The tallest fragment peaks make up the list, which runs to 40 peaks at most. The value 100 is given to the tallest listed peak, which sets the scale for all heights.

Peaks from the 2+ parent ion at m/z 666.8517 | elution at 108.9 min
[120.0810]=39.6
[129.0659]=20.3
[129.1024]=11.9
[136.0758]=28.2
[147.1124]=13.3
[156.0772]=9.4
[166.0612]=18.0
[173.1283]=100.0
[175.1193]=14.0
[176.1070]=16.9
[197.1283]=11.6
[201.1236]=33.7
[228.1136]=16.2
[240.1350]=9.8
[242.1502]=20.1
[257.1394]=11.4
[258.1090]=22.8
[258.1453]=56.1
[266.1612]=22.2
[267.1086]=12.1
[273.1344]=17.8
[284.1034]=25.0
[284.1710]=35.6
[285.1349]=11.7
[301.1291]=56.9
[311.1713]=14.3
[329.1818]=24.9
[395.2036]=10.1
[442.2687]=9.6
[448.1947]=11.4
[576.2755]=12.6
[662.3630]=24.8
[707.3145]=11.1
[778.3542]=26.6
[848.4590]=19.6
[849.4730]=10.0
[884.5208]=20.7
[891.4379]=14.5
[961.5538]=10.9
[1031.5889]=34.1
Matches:
1. SLGALIAMYEHK - firm
Precursor mass error: -1.4 ppm
Matched intensity: 55%
Backbone bonds with an ion: 9 of 11
Species: Proteus mirabilis
Peak assignments:
GA internal 129.0659
y1-H2O 129.1024
Imm-Y 136.0758
y1 147.1124
a2 173.1283
b2 201.1236
b3-H2O 240.1350
LGA internal 242.1502
b3 258.1453
y2-H2O 266.1612
EH internal 267.1086
y2 284.1710
b4-H2O 311.1713
b4 329.1818
y3-H2O 395.2036
b5 442.2687
y4 576.2755
y5 707.3145
y6 778.3542
y7 891.4379

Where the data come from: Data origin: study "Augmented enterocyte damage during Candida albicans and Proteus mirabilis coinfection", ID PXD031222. Species listed for the study: Candida albicans and Proteus mirabilis HI4320. Sample details: strain: HI4320; medium: KBM cell culture medium; treatment: none (unconditioned medium); time: 5 h. Cleavage enzyme: trypsin. The measurements were made on Q Exactive HF.